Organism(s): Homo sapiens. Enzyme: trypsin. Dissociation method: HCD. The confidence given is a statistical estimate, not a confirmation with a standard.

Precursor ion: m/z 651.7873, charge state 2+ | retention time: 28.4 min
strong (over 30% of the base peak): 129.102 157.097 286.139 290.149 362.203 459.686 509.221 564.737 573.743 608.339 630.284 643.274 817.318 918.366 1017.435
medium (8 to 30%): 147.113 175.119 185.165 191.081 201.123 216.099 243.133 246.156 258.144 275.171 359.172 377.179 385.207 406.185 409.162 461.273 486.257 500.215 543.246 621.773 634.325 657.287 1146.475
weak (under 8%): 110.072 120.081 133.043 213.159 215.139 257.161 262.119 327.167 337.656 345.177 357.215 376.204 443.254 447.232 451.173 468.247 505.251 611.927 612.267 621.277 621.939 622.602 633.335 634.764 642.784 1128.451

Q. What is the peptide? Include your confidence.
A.
1. (carb)-IEVTC(cam)NHC(cam)AR [very strong]

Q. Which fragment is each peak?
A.
mz,ion
918.366,y7
286.139,b2
157.097,b1
129.102,a1
573.743,y9²⁺
509.221,y8²⁺
459.686,y7²⁺
817.318,y6
643.274,precursor-NH3²⁺
1017.435,y8
564.737,b9²⁺
406.185,y3
543.246,y4
657.287,y5
385.207,b3
175.119,y1
1146.475,y9
258.144,a2
409.162,y6²⁺
246.156,y2
201.123,int. VT
500.215,y8-H2O²⁺
486.257,b4
110.072,immonium H
642.784,precursor-H2O²⁺
357.215,a3
451.173,y7-NH3²⁺
1128.451,b9
468.247,b4-H2O
133.043,immonium C(cam)

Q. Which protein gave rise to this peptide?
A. Zinc finger protein 687 (ZNF687, Q8N1G0), residues 559 to 568.